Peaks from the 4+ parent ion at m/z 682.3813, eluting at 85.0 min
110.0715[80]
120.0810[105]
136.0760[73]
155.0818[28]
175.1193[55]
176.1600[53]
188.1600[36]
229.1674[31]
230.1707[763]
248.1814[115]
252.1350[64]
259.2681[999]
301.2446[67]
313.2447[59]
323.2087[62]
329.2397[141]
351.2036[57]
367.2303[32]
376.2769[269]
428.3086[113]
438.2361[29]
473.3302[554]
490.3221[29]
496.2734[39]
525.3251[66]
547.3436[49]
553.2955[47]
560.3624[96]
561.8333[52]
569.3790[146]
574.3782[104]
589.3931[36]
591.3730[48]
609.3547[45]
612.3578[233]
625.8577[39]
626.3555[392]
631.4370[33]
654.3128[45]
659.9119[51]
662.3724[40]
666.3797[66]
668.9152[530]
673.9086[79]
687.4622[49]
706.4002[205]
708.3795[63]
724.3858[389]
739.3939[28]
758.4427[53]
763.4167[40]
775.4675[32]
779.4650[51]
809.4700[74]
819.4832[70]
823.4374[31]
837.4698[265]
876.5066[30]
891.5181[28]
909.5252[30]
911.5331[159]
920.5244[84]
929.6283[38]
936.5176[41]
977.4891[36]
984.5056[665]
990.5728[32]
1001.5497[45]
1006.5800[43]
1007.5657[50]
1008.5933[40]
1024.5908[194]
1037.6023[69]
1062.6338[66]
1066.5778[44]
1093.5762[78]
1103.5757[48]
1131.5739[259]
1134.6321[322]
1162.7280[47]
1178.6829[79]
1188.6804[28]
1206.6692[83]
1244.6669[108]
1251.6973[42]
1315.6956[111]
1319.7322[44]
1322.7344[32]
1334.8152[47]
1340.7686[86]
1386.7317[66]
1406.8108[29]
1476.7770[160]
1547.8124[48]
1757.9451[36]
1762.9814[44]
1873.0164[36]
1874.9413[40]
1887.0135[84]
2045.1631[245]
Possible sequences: {"[+229.1629]-HEIDIM[+15.9949]FLAAPPGVSSELTPK[+229.1629]": 0.90}
PTMs: a TMT 6/10/11-plex tag on the N-terminus, oxidation on M6 and a TMT 6/10/11-plex tag on K21
Precursor mass error: +7.1 ppm
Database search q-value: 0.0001
Organism: Bacillus subtilis
Neutral mass: 2725.496 Da
Marked peaks:
110.07: Imm-H
120.08: Imm-F
230.17: whole tag
252.14: PPG internal
351.20: PPGV internal
367.23: b1
376.28: y1
438.24: PPGVS internal
473.33: y2
496.27: b2
574.38: y3
609.35: b3
662.37: y11-NH3(2+)
666.38: p-CH4SO(4+)
687.46: y4
706.40: y12(2+)
724.39: b4
809.47: a5
837.47: b5
936.52: y16-H2O(2+)
984.51: b6
990.57: y7
1103.58: a7
1131.57: b7
1244.67: b8
1251.70: b9-CH4SO
1315.70: b9
1322.73: b10-CH4SO
1340.77: y11
1386.73: b10
1873.02: y16-NH3

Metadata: Species sampled: Bacillus subtilis PY79. The proteins had been digested by trypsin. The instrument in this experiment was Orbitrap Fusion.